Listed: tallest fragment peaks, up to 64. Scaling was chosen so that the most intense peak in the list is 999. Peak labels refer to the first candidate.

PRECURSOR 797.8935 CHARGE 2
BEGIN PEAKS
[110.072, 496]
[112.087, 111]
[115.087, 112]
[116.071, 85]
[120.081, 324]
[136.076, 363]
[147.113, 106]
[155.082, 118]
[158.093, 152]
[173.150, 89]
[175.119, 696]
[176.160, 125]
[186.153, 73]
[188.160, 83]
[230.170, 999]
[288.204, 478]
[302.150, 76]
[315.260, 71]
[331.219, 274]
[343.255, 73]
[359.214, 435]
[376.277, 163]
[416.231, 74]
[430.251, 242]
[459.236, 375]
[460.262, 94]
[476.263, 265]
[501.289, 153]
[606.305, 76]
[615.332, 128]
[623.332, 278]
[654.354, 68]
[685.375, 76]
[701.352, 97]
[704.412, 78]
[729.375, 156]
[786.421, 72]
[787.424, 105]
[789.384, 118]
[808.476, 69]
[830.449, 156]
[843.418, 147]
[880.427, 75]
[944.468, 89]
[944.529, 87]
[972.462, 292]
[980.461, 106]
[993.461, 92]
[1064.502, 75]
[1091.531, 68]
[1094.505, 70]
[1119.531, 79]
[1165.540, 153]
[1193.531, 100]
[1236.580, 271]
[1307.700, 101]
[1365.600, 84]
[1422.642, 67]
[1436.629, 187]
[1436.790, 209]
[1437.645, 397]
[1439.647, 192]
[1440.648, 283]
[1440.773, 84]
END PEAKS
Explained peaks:
| m/z | ion |
|---|---|
| 175.119 | y(1) |
| 476.263 | y(4) |
| 623.332 | y(5) |
| 980.461 | y(8) |
| 1094.505 | y(9) |
| 1165.540 | y(10) |
| 1236.580 | y(11) |
| 359.214 | b(1) |
| 430.251 | b(2) |
| 501.289 | b(3) |
| 615.332 | b(4) |
| 729.375 | b(5) |
| 843.418 | b(6) |
| 972.462 | b(7) |
| 1119.531 | b(8) |
| 158.093 | y(1)-17 |
| 459.236 | y(4)-17 |
| 606.305 | y(5)-17 |
| 331.219 | a(1) |
| 944.468 | a(7) |
| 1091.531 | a(8) |
| 789.384 | parent-17(2+) |
| 155.082 | PG internal |
| 302.150 | FPG internal |
| 112.087 | Imm-R-17 |
| 120.081 | Imm-F |
| 230.170 | whole tag |
First choice: [TMT6plex]-EAANNNEFPGFR
Est. probability: 0.99
Other possibilities: none close
Formula: C67[13C]4H104N19[15N]O22
Monoisotopic mass: 1593.7739 Da
Precursor mass error: -0.9 ppm
Cleavages seen: 9 of 11

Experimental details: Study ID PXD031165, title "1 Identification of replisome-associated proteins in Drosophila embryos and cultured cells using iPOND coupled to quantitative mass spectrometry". Species of origin: Drosophila melanogaster. Experimental condition: extract: iPOND streptavidin pull-down of EdU-labelled nascent chromatin; multiplexed conditions: EdU pulse and thymidine chase replicates. The digesting enzyme was trypsin. Fragmentation = HCD.